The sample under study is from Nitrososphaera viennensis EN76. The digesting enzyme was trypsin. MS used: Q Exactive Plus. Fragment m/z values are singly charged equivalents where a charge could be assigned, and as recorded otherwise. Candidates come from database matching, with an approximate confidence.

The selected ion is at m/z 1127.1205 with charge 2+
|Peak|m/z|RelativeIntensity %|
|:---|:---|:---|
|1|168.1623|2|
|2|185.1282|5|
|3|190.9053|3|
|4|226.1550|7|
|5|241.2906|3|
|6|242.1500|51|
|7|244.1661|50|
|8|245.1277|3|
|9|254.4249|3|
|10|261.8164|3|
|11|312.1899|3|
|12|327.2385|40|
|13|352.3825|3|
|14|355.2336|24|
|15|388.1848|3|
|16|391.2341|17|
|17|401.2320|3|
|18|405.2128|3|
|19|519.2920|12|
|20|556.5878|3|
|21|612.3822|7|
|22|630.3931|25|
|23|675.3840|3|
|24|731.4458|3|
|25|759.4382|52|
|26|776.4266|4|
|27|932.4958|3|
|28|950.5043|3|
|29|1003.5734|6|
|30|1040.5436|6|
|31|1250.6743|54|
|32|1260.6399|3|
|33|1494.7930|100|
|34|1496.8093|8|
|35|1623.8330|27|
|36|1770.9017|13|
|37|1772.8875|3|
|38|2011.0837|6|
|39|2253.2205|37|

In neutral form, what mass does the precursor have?
Applying (m/z − 1.00728) × 2 yields 2252.226 Da.

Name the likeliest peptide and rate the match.
LAGIKFEPFPITYTGVGAFPK - 0.99

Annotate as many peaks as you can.
mz,ion
185.1282,b(2)
226.1550,y(2)-H2O
242.1500,b(3)
244.1661,y(2)
245.1277,int PF
312.1899,int PIT
327.2385,a(4)
355.2336,b(4)
391.2341,y(3)
405.2128,int KFE
519.2920,y(5)
612.3822,b(6)-H2O
630.3931,b(6)
675.3840,y(7)
731.4458,a(7)
759.4382,b(7)
776.4266,y(8)
1003.5734,b(9)
1040.5436,y(10)
1250.6743,y(12)
1494.7930,y(14)
1623.8330,y(15)
1770.9017,y(16)
2253.2205,precursor

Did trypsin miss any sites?
1, namely after K5.

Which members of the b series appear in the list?
b2, b3, b4, b6, b7 and b9.

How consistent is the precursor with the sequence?
m/z calculated: 1127.1195. Resulting error: +0.9 ppm.

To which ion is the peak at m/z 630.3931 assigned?
The m/z 630.3931 peak is b(6), meaning the first 6 residues (LAGIKF), charge 1+.